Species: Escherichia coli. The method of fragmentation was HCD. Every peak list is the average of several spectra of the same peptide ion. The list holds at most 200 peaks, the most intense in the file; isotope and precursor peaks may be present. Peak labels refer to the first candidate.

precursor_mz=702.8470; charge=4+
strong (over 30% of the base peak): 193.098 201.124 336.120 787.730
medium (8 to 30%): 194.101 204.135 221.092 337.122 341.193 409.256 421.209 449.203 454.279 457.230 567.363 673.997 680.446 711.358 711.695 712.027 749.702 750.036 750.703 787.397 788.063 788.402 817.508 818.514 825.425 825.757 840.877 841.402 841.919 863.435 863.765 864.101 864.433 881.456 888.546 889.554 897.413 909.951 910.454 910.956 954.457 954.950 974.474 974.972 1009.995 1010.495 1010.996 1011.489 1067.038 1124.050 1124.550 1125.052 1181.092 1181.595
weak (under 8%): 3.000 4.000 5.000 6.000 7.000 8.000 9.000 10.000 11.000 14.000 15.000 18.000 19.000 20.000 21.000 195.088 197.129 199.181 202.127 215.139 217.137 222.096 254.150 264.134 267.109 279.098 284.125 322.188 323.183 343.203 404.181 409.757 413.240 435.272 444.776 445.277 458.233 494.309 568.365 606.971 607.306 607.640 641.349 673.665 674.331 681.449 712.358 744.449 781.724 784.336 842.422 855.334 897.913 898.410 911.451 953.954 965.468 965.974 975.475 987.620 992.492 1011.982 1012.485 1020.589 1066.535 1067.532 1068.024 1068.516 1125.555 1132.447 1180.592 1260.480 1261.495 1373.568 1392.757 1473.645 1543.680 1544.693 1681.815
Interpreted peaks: 204.135 = y2 +GK, 341.193 = y3 +H, 454.279 = y4 +I, 567.363 = y5 +L, 680.446 = y6 +L, 817.508 = y7 +H, 409.256 = y7 2+, 888.546 = y8 +A, 444.776 = y8 2+, 987.620 = y9 +V, 494.309 = y9 2+, 1392.757 = y12 +FEE, 909.951 = y15 2+ +HC[Carbamidomethyl]E, 606.971 = y15 3+, 974.474 = y16 2+ +E, 1009.995 = y17 2+ +A, 673.665 = y17 3+, 1066.535 = y18 2+ +L, 711.358 = y18 3+, 1124.050 = y19 2+ +D, 749.702 = y19 3+, 1180.592 = y20 2+ +L, 787.397 = y20 3+, 863.435 = y22 3+ +DI, 221.092 = b2 +GY, 336.120 = b3 +D, 449.203 = b4 +I, 323.183 = y3-H2O, 965.468 = y16-H2O 2+, 193.098 = a2, 421.209 = a4, 195.088 = internal HG, 267.109 = internal EH, 279.098 = internal YD, 322.188 = internal AHL, 413.240 = internal LDLA, 435.272 = internal AHLL, 457.230 = internal DILD, 194.101 = a2 isotope, 222.096 = b2 isotope, 337.122 = b3 isotope, 409.757 = y7 2+ isotope, 445.277 = y8 2+ isotope, 458.233 = internal DILD isotope, 568.365 = y5 isotope, 607.306 = y15 3+ isotope, 607.640 = y15 3+ 2nd isotope, 673.997 = y17 3+ isotope, 674.331 = y17 3+ 2nd isotope, 681.449 = y6 isotope, 711.695 = y18 3+ isotope, 712.027 = y18 3+ 2nd isotope, 712.358 = y18 3+ 3rd isotope, 750.036 = y19 3+ isotope, 787.730 = y20 3+ isotope, 788.063 = y20 3+ 2nd isotope, 788.402 = y20 3+ 3rd isotope, 818.514 = y7 isotope, 863.765 = y22 3+ isotope, 864.101 = y22 3+ 2nd isotope, 864.433 = y22 3+ 3rd isotope, 889.554 = y8 isotope, 910.454 = y15 2+ isotope, 910.956 = y15 2+ 2nd isotope, 911.451 = y15 2+ 3rd isotope, 965.974 = y16-H2O 2+ isotope, 974.972 = y16 2+ isotope, 975.475 = y16 2+ 2nd isotope, 1010.495 = y17 2+ isotope, 1010.996 = y17 2+ 2nd isotope, 1011.489 = y17 2+ 3rd isotope, 1067.038 = y18 2+ isotope, 1067.532 = y18 2+ 2nd isotope, 1068.024 = y18 2+ 3rd isotope, 1124.550 = y19 2+ isotope, 1125.052 = y19 2+ 2nd isotope, 1125.555 = y19 2+ 3rd isotope, 1181.092 = y20 2+ isotope, 1181.595 = y20 2+ 2nd isotope
Candidate sequences: {"GYDILDLAEHC[Carbamidomethyl]EFEEVAHLLIHGK": "99%"}
Calculated monoisotopic mass: 2807.3589 Da
Backbone bonds with an ion: 17 of 23
Order taken from the database: G1-Y2, H10-E12, F13-E15, G23-K24